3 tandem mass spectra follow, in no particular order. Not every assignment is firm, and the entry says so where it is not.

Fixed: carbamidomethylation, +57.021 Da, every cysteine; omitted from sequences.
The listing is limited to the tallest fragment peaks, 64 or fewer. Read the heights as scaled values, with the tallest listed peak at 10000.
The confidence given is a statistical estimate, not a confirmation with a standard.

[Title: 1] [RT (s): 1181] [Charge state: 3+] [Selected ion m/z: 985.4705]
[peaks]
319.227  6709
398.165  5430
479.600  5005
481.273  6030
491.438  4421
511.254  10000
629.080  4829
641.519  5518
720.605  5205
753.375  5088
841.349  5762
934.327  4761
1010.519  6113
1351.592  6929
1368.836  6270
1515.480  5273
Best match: DPANIPWGQDGAEYIVESTGVFTTQEK as its M+2 isotope [60%]
Assigned peaks:
511.254	b5
1351.592	b13
1010.519	y9
398.165	b4
753.375	y6

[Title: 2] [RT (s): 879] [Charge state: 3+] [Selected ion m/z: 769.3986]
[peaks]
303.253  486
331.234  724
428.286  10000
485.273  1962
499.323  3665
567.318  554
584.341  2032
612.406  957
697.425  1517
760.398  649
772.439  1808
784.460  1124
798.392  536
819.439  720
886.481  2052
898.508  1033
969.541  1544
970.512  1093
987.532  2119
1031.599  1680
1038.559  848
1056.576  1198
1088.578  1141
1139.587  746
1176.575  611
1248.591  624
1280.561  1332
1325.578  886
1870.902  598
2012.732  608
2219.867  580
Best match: KDIQVLSNASCTTNCLAPLAK as its M+2 isotope [99%]
Assigned peaks:
428.286	y4
499.323	y5
987.532	y9
886.481	y8
584.341	b5
485.273	b4
772.439	y7
969.541	b9
697.425	b6
1056.576	b10
1088.578	y10
784.460	b7
970.512	y9-NH3
898.508	b8
612.406	y6
1038.559	b10-H2O
331.234	y3
567.318	b5-NH3

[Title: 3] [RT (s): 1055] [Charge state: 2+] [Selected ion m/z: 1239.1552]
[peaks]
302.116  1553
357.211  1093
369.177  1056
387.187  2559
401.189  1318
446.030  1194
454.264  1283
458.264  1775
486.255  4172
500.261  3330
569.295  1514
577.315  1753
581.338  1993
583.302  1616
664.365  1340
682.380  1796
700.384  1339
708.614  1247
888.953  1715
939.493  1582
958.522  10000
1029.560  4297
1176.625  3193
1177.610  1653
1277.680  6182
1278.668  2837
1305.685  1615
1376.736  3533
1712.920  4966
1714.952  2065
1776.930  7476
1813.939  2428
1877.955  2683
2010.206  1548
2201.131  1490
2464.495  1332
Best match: VETGVITPGM(+15.99)VVTFAPANVTTEVK as its M+1 isotope [75%] or VETGVITP(+15.99)GMVVTFAPANVTTEVK as its M+1 isotope [10%]
Assigned peaks under the best match:
958.522	y9
1776.930	y17
1277.680	y12
1712.920	y17-CH4SO
1029.560	y10
486.255	b5
1376.736	y13
1176.625	y11
1877.955	y18
387.187	b4
581.338	b6-H2O
682.380	b7-H2O
458.264	y4-H2O
577.315	y5
888.953	y17++
939.493	y18++
302.116	PGM(+15.99) internal
700.384	b7
357.211	y3-H2O
369.177	b4-H2O

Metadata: Sample conditions: organism: Aspergillus nidulans. Protein cleavage by trypsin. Acquisition details: instrument Q Exactive, fragmentation HCD.